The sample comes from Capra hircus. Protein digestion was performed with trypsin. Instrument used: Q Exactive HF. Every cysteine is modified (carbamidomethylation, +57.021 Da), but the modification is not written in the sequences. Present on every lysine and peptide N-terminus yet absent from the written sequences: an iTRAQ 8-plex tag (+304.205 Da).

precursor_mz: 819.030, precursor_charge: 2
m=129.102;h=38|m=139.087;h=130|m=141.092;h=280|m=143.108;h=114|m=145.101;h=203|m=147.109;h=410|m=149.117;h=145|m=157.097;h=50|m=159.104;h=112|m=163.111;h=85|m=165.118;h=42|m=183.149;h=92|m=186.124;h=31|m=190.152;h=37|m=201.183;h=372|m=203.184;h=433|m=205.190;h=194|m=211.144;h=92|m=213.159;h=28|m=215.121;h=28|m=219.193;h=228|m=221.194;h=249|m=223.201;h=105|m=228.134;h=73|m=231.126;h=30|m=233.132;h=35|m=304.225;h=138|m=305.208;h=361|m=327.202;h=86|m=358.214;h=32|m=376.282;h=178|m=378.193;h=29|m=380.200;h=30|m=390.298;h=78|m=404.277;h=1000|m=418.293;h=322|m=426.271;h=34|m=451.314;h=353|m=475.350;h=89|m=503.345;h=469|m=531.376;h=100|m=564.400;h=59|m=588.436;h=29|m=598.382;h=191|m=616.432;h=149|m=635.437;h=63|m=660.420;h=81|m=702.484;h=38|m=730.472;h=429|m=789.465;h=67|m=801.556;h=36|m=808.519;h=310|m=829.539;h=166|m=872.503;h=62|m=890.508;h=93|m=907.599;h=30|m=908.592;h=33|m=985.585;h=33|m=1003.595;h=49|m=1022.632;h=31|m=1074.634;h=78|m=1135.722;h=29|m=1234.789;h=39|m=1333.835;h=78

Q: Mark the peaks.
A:
  404.277 b1
  503.345 b2
  730.472 b4
  305.208 cleaved tag
  451.314 y1
  808.519 y4
  598.382 y2
  376.282 a1
  829.539 b5
  616.432 b3
  475.350 a2
  327.202 internal VIN
  426.271 internal VINV
  588.436 a3

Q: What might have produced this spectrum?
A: VVINVPIFK
Est. probability: 99%
Probable co-eluting peptide: IIEETLALK, 2+, precursor 819.52. Ions: b2 531.376, y2 564.400, y3 635.437, b3 660.420, b4 789.465, b5 890.508, b6 1003.595, b7 1074.634